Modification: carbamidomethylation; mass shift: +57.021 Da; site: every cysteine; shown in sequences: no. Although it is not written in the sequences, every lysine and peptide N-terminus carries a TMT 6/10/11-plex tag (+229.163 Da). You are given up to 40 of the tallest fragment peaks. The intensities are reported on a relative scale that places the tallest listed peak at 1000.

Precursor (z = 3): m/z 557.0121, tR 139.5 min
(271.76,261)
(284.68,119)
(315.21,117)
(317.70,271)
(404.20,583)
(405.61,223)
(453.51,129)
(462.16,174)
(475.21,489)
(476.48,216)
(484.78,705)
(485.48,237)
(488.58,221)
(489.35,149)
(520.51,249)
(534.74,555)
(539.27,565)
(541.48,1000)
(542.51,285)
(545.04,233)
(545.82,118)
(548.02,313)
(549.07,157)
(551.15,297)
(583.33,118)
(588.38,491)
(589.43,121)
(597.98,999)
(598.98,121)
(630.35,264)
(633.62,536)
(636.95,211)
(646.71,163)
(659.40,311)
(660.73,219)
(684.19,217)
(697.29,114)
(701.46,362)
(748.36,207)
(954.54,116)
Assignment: VTISPQLLLATQR
Estimated confidence: very likely, 90%
Modified residues: only the fixed ones
Molecular formula: C72[13C]4H134N19[15N]O21
Monoisotopic mass: 1668.0137 Da
Precursor error: +0.5 ppm
Explained intensity: 52%
Bond coverage: 6 of 12
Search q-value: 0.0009
Taxon: Homo sapiens
Fragment assignments: 404.20 -> y3 | 475.21 -> y4 | 484.78 -> b7++ | 520.51 -> y9++ | 541.48 -> b8++ | 551.15 -> prec-H2O+++ | 588.38 -> y5 | 589.43 -> y5 M+1 | 597.98 -> b9++ | 630.35 -> b4 | 633.62 -> b10++ | 684.19 -> b11++ | 701.46 -> y6

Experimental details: The sample originates from Homo sapiens. The protease here was trypsin. Peptides were fragmented with CID and the spectra were recorded on Orbitrap Fusion. Low-resolution MS/MS; allow 0.5 m/z on fragment masses.